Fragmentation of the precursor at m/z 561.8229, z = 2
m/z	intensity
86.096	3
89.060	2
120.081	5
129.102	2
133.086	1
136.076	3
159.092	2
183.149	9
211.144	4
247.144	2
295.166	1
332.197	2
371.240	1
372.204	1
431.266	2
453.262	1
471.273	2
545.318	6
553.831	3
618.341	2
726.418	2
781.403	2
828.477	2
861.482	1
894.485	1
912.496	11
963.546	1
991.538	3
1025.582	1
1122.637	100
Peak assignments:
- 86.096: L/I immonium
- 120.081: F immonium
- 136.076: Y immonium
- 159.092: W immonium
- 183.149: a2
- 211.144: b2
- 295.166: y2
- 372.204: WGK internal
- 471.273: WGKV internal
- 726.418: y6
- 828.477: b7
- 912.496: y7
- 963.546: a8
- 991.538: b8
- 1025.582: y8
- 1122.637: p
Top candidate: PLWGKVFYL [0.99]
PTMs: none
Molecular formula: C59H83N11O11
Explained intensity: 83%
Cleavages seen: 5 of 8
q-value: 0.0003
Order not shown by the fragments: G4-F7

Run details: The biological material was derived from Homo sapiens. Sample details: run type: fraction series; strain: SK-N-MC expressing HLA-A*02:01; material: cells; health: Ewing sarcoma; treatment: untreated; extract: HLA class I peptides (bb7.2 immunoprecipitation); fraction: 6. Enzyme: none (no digestion step). Recorded on Orbitrap Fusion.